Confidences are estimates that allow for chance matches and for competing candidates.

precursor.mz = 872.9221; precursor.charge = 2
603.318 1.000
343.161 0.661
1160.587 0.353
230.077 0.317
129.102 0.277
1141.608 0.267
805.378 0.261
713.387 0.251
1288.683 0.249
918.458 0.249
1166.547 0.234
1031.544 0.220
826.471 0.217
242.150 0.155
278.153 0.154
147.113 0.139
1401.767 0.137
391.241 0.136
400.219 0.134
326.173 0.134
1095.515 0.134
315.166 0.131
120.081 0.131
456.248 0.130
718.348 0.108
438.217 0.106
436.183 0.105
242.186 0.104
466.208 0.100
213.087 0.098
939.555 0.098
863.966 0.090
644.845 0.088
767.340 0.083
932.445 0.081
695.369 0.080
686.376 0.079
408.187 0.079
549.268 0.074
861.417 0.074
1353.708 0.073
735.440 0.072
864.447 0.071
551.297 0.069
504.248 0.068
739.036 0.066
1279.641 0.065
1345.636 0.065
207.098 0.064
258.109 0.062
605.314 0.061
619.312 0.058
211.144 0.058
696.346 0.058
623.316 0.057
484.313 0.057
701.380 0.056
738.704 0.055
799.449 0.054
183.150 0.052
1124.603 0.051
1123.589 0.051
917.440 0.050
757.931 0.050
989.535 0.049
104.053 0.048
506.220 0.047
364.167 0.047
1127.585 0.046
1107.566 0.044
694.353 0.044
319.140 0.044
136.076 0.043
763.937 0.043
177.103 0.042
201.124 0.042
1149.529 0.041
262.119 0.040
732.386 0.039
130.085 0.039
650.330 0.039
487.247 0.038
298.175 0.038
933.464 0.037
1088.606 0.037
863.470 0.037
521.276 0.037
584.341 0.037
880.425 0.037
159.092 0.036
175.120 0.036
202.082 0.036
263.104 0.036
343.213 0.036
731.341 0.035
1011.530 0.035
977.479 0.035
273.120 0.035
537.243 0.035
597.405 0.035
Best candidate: GFGGFIAYADKMSPLGN (high, 90%)
Calculated monoisotopic mass: 1743.8290 Da | Matched intensity: 14% | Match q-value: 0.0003 | From protein: Enoyl-[acyl-carrier-protein] reductase [NADH] (Celly_3288, F0RF88) | Location: 207-223 | Cleavage: one end was not made by the enzyme | Residues whose order the peaks leave open: G1-G3, D10-M12, P14-N17
Annotated peaks:
104.053  Imm-M
120.081  Imm-F
136.076  Imm-Y
177.103  a(2)
262.119  b(3)
319.140  b(4)
400.219  y(4)
438.217  a(5)
466.208  b(5)
487.247  y(5)
650.330  b(7)
861.417  y(8)
932.445  y(9)
1095.515  y(10)
1149.529  y(11)-NH3
1166.547  y(11)
1279.641  y(12)
1345.636  b(13)

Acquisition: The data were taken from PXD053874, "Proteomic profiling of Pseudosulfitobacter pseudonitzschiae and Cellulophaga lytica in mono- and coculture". Organisms in this study: Cellulophaga lytica and Pseudosulfitobacter pseudonitzschiae. Sample details: material: cells from agar colonies; medium: RMAR agar (1.2% agar). For digestion, trypsin was used. Instrument: Orbitrap Exploris 480, HCD.